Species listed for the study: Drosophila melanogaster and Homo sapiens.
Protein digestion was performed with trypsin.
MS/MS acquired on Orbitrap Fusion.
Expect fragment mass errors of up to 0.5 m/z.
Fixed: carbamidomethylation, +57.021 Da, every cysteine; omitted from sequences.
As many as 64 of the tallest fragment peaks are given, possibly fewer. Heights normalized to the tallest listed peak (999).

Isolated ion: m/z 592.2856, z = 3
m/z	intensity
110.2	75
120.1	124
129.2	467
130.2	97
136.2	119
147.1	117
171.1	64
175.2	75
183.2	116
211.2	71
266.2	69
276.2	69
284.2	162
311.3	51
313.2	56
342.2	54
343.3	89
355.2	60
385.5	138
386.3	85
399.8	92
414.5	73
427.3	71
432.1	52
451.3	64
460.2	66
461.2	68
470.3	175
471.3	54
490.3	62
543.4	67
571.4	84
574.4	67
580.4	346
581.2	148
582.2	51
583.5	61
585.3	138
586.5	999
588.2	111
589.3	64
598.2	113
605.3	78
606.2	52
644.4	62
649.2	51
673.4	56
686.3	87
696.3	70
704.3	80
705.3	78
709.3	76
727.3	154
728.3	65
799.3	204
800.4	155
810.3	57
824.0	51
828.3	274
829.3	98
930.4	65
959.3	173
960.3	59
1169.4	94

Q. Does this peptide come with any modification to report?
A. Nope.

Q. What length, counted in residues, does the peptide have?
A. Residue count: 15.

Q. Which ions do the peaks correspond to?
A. y1 +K 147.1; y2 +H 284.2; y4 +GE 470.3; y5 +Q 598.2; y6 +E 727.3; y7 +T 828.3; y7++ 414.5; y8 +M 959.3; y10 +PI 1169.4; y10++ 585.3; y11++ +K 649.2; y14++ +SDF 824.0; b5 606.2; y1-H2O 129.2; y2-H2O 266.2; y6-H2O 709.3; y7-H2O 810.3; b4-NH3 461.2; b5-H2O 588.2; b6-NH3 686.3; b7-NH3 799.3; b7-H2O++ 399.8; b8-NH3 930.4; b10-H2O++ 580.4; b11-H2O++ 644.4; parent-H2O+++ 586.5; imm F 120.1; y4 iso1 471.3; y6 iso1 728.3; y7 iso1 829.3; y8 iso1 960.3

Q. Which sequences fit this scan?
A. QSDFKPIMTEQGEHK 0.99